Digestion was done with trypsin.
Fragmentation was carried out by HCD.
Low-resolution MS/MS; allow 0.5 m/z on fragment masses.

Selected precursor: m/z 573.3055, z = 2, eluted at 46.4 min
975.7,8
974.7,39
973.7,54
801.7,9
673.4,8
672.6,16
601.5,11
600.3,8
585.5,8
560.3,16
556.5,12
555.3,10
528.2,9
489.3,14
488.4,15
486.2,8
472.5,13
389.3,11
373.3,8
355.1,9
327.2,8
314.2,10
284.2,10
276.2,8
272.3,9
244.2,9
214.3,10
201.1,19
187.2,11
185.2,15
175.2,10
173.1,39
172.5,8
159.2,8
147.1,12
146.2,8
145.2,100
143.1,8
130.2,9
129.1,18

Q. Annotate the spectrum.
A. 129.1: y1-H2O+, 145.2: a2+, 147.1: y1+, 173.1: b2+, 276.2: y2+, 327.2: b4-H2O+, 389.3: y3+, 488.4: y4+, 601.5: y5+, 672.6: y6+, 673.4: y6+ 13C, 801.7: y7+, 973.7: y9+, 974.7: y9+ 13C

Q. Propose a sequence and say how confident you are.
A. TAGDEALVIEK, probability 0.99